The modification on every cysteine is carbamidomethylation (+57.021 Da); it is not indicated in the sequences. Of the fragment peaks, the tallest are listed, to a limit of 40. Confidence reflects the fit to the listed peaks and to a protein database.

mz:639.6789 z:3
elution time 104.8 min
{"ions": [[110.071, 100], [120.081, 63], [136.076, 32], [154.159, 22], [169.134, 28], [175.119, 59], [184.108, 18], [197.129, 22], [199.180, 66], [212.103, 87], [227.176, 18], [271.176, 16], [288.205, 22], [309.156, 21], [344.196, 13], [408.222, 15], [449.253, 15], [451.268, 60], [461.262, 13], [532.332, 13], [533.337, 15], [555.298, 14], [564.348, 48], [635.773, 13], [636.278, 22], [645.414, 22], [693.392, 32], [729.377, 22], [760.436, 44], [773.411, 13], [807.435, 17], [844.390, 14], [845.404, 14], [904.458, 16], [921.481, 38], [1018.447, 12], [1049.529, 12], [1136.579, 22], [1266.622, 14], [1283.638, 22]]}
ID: LLPNPVFSQNNELYLR, 99%
Mods: none
Formula: C88H137N23O25
Error: -0.4 ppm
Cleavages seen: 11 of 15
Taxon: Homo sapiens
Cleavage: one end was not made by the enzyme
Order not fixed by the main ion series: P3-V6
Annotation:
| m/z | ion |
|---|---|
| 212.10 | int. PN |
| 199.18 | a2 |
| 120.08 | immonium F |
| 451.27 | y3 |
| 175.12 | y1 |
| 564.35 | y4 |
| 921.48 | y7 |
| 136.08 | immonium Y |
| 693.39 | y5 |
| 169.13 | int. PV-28 |
| 197.13 | int. PV |
| 288.21 | y2 |
| 1283.64 | y10 |
| 1136.58 | y9 |
| 309.16 | int. PNP |
| 227.18 | b2 |
| 184.11 | int. PN-28 |
| 807.44 | y6 |
| 904.46 | y7-17 |
| 271.18 | y2-17 |
| 408.22 | int. PNPV |
| 1266.62 | y10-17 |
| 344.20 | int. PVF |
| 1049.53 | y8 |

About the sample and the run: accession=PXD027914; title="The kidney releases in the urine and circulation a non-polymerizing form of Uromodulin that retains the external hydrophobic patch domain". The sample under study is from Homo sapiens. The proteins had been digested by trypsin. MS2 fragmentation method: HCD.